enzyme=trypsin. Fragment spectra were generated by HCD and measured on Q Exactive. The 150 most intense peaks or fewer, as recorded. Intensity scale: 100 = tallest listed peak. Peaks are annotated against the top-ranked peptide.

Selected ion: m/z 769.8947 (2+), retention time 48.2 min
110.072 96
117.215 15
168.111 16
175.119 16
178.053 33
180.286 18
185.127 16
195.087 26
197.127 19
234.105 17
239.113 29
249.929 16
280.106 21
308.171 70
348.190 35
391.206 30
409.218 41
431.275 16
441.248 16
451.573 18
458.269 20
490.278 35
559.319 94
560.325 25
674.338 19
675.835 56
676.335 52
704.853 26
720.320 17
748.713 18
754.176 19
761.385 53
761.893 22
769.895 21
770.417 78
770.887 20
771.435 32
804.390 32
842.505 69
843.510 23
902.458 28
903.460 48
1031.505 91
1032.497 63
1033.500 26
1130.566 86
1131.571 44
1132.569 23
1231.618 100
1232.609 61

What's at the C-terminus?
Arginine, symbol R.

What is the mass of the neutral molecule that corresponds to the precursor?
Neutral mass: 1537.775 Da; formula: (m/z − 1.00728) × 2.

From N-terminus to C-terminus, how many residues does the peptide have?
14 amino acid residues.

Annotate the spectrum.
- 110.072: Imm-H
- 175.119: y1
- 195.087: int(GH)
- 239.113: int(HT)
- 308.171: b3
- 391.206: b4-H2O
- 409.218: b4
- 441.248: y4-NH3
- 458.269: y4
- 490.278: b5-H2O
- 559.319: y5
- 560.325: y5 isotope
- 674.338: y6
- 675.835: y12-H2O++
- 676.335: y12-H2O++ isotope
- 761.385: precursor-NH3++
- 761.893: precursor-NH3++ isotope
- 769.895: precursor++
- 902.458: y8
- 1031.505: y9
- 1130.566: y10
- 1131.571: y10 isotope
- 1132.569: y10 2nd isotope
- 1231.618: y11

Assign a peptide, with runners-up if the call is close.
IGHTVEVEDTPSVR
P(correct): 0.99
Could also be: none close

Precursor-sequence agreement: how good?
Using the theoretical m/z of 769.8941, one obtains an error of +0.8 ppm.

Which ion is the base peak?
m/z 1231.618 corresponds to y11, i.e. the last 11 residues (TVEVEDTPSVR), charge 1+.